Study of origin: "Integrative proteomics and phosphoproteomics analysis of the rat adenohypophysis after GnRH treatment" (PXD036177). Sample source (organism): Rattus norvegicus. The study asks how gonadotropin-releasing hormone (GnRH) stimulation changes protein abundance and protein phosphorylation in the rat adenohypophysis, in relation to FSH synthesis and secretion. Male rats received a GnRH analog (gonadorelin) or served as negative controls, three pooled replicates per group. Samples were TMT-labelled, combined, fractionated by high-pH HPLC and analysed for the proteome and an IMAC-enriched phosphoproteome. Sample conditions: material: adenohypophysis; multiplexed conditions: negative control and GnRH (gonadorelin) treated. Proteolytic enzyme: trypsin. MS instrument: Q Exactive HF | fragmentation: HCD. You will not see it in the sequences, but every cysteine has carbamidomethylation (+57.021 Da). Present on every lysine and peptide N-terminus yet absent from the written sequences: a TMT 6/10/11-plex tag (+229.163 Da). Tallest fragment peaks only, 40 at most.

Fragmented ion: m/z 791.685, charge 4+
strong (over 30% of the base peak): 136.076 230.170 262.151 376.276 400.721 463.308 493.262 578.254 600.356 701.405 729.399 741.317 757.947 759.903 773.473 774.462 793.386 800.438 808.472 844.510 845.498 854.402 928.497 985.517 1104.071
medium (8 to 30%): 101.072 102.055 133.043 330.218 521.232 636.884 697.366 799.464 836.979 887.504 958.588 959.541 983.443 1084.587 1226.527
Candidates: {"IKEDGTGIELTGTGSCEIANT[-18.0106]LSK": "probable"}
Monoisotopic mass: 3162.7051 Da | Share of listed intensity explained: 39% | Bond coverage: 13 of 23 | Observed mass: 3162.711 Da | Order taken from the database: I1-I8, G14-S15, C16-E17, T21-L22
Fragment annotation: 102.055 -> immonium E; 133.043 -> immonium C(cam); 230.170 -> tag ion; 330.218 -> y4²⁺; 376.276 -> y1; 463.308 -> y2; 636.884 -> b8²⁺; 701.405 -> b9²⁺; 757.947 -> b10²⁺; 773.473 -> y5; 799.464 -> b11-H2O²⁺; 808.472 -> b11²⁺; 836.979 -> b12²⁺; 844.510 -> y6; 887.504 -> b13²⁺; 959.541 -> b15²⁺; 1104.071 -> b17²⁺